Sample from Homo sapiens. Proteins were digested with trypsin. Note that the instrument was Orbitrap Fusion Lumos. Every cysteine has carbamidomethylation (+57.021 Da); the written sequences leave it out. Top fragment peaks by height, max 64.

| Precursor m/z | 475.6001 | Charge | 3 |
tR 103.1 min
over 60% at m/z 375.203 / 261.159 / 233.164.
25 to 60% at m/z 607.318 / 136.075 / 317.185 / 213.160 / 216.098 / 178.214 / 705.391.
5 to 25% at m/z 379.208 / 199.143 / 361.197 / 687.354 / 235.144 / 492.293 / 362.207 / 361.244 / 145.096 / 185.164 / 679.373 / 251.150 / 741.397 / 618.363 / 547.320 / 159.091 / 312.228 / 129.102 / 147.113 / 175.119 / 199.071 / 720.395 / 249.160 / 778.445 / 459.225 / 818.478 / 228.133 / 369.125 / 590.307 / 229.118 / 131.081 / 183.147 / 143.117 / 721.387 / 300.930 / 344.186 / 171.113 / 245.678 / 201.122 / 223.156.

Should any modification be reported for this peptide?
None.

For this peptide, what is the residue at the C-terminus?
Lysine [K].

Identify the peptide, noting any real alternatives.
  HIQIDLSAWTLK: 0.99

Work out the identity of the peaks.
129.102: y1-H2O+, 147.113: y1+, 159.091: Imm-W, 223.156: a2+, 251.150: b2+, 361.197: b3-H2O+, 361.244: y3+, 379.208: b3+, 492.293: b4+, 547.320: y4+, 607.318: b5+, 618.363: y5+, 705.391: y6+, 720.395: b6+, 818.478: y7+